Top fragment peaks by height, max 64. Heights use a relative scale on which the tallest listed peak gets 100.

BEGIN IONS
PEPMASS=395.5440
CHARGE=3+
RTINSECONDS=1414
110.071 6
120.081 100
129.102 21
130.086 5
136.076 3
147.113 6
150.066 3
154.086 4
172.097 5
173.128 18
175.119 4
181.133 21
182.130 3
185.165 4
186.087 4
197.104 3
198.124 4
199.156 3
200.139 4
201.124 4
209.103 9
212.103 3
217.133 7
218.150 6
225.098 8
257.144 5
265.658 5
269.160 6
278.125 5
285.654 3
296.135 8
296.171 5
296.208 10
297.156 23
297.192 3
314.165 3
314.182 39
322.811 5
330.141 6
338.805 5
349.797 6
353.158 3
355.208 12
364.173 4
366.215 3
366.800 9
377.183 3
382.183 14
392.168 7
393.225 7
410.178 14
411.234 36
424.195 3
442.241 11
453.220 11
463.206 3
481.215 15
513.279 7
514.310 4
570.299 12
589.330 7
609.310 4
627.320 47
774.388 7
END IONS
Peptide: KANPFGGASHAK
Confidence in the match: 99%
Other candidates: none found
Molecular formula: C52H81N17O15
Mass error: +0.3 ppm
Cleavages seen: 10 of 11
Protein match: Small ribosomal subunit protein uS12 (RPS23, P62266)
Position in protein: 37-48
Order not shown by the fragments: K1-A2
Labelled peaks: 147.11 (y1 +K); 218.15 (y2 +A); 355.21 (y3 +H); 442.24 (y4 +S); 513.28 (y5 +A); 257.14 (y5^2); 570.30 (y6 +G); 285.65 (y6^2); 627.32 (y7 +G); 314.17 (y7^2); 774.39 (y8 +F); 200.14 (b2 +KA); 314.18 (b3 +N); 411.23 (b4 +P); 129.10 (y1-H2O); 130.09 (y1-NH3); 201.12 (y2-NH3); 609.31 (y7-H2O); 182.13 (b2-H2O); 296.17 (b3-H2O); 297.16 (b3-NH3); 393.23 (b4-H2O); 186.09 (int(AN)); 197.10 (int(SH-CO)); 209.10 (int(HA)); 212.10 (int(NP)); 225.10 (int(SH)); 278.13 (int(ASH-H2O)); 296.14 (int(ASH)); 353.16 (int(GASH)); 110.07 (immonium H); 120.08 (immonium F)

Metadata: Sample organism: Homo sapiens. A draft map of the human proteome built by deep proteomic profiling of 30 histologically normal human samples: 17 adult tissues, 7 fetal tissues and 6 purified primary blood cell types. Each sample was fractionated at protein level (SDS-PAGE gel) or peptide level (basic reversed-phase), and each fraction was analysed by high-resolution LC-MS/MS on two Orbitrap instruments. Experimental condition: clinical group: histologically normal; time: adult; material: gallbladder; extract: basic reversed-phase peptide fractionation; method: basic reversed-phase fractionation, LTQ Orbitrap Elite; fraction: 02. The fragments were produced by HCD.